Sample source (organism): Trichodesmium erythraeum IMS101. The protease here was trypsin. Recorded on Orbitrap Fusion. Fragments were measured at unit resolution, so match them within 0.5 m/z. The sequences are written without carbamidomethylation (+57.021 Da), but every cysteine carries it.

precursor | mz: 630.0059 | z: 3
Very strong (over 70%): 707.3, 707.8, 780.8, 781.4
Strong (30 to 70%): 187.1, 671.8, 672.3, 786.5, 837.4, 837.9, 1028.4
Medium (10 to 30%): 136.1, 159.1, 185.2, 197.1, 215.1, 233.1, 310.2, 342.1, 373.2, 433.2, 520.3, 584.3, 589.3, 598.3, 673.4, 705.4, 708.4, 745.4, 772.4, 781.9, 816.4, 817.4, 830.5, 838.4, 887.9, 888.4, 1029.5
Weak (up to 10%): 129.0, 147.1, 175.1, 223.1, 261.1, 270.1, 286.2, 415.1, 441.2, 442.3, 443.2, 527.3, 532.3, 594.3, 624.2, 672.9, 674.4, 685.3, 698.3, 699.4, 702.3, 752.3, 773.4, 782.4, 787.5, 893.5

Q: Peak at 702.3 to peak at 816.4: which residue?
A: gap=114.1; residue=asparagine (N); residue mass=114.0

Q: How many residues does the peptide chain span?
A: Peptide length = 18 residues.

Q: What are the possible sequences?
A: LTLFAGTRPDNIGVNSGR (99%)

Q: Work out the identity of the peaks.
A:
175.1  y1
187.1  a2
197.1  b2-H2O
215.1  b2
310.2  b3-H2O
433.2  y4
532.3  y5
589.3  y6
624.2  precursor-H2O 3+
671.8  y13 2+
685.3  y7-NH3
698.3  y14-H2O 2+
702.3  y7
707.3  y14 2+
781.4  y15 2+
816.4  y8
817.4  y8 isotope
837.9  y16 2+
888.4  y17 2+
1028.4  y10
1029.5  y10 isotope

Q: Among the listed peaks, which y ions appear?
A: y1, y4, y5, y6, y7, y8, y10, y13, y14, y15, y16 and y17.

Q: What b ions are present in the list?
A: b2.

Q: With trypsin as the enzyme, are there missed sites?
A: No site was missed.